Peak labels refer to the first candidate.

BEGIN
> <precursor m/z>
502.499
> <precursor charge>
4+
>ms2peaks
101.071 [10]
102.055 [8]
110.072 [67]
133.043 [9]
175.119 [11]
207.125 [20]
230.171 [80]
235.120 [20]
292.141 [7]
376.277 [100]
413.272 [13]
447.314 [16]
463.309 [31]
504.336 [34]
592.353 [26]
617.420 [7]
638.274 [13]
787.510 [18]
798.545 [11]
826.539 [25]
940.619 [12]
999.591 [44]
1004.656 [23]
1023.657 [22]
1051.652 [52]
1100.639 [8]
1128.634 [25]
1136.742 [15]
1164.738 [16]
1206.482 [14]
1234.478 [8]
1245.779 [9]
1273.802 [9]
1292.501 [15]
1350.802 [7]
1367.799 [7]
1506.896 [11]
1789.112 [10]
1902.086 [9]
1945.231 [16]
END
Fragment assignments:
376.277  y1
447.314  y2
504.336  y3
617.420  y4
1234.478  b11
1206.482  a11
292.141  internal GPH
110.072  immonium H
133.043  immonium C(cam)
230.171  whole tag
Peptide call: DGPHC(cam)VSSC(cam)PHGVLGAK(tmt) (fairly confident)
PTMs: carbamidomethylation on C5, carbamidomethylation on C9 and a TMT 6/10/11-plex tag on K17
Elemental formula: C81[13C]4H136N25[15N]O26S2
Calculated mass: 2005.9665 Da
Backbone bonds with an ion: 5 of 16
Source protein: Receptor tyrosine-protein kinase erbB-3 (ERBB3, P21860)
Measured neutral mass: 2005.967 Da
Residues whose order the peaks leave open: D1-H11, G12-V13

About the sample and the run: The analysed material came from Homo sapiens. Experimental condition: strain: iPSC line with NKX2-1 GFP and SFTPC tdTomato reporters; material: iPSC-derived alveolar epithelial type 2 cells; genotype: doxycycline-inducible KRAS G12D in AAVS1; extract: whole proteome; tmt mix: doxycycline vs vehicle. The proteins were cleaved with trypsin. The peptides were measured on Q Exactive HF-X. Processing: isotope clusters collapsed and converted to charge 1; other peaks left as measured.